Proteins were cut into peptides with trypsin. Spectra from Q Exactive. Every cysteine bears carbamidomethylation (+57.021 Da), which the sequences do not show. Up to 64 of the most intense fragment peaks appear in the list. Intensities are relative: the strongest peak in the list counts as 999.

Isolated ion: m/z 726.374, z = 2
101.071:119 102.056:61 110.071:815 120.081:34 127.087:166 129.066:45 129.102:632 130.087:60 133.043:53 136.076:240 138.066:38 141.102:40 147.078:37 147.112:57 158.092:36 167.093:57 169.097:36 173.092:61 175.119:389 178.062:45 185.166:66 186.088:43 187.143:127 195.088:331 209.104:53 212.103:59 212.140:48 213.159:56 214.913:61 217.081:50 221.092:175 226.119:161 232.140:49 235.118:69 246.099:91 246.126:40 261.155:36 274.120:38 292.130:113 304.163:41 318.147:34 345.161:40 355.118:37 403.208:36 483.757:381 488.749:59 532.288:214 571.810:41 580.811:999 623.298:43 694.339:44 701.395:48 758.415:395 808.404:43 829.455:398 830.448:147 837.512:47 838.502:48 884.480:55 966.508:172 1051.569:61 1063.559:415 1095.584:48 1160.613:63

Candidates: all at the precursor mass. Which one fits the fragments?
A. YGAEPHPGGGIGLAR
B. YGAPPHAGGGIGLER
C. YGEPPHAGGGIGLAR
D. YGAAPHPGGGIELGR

Answer: B

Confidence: confident
Fragment annotation:
* 175.119 = y1
* 304.163 = y2
* 701.395 = y7
* 758.415 = y8
* 829.455 = y9
* 966.508 = y10
* 483.757 = y10²⁺
* 1063.559 = y11
* 532.288 = y11²⁺
* 1160.613 = y12
* 580.811 = y12²⁺
* 221.092 = b2
* 292.130 = b3
* 623.298 = b6
* 694.339 = b7
* 158.092 = y1-NH3
* 571.810 = y12-H2O²⁺
* 274.120 = b3-H2O
* 101.071 = internal GA-CO
* 129.066 = internal GA
* 141.102 = internal AP-CO
* 169.097 = internal AP
* 186.088 = internal AGG
* 209.104 = internal HA
* 226.119 = internal GAP
* 235.118 = internal PH
* 403.208 = internal APPH
* 102.056 = imm E
* 110.071 = imm H
* 136.076 = imm Y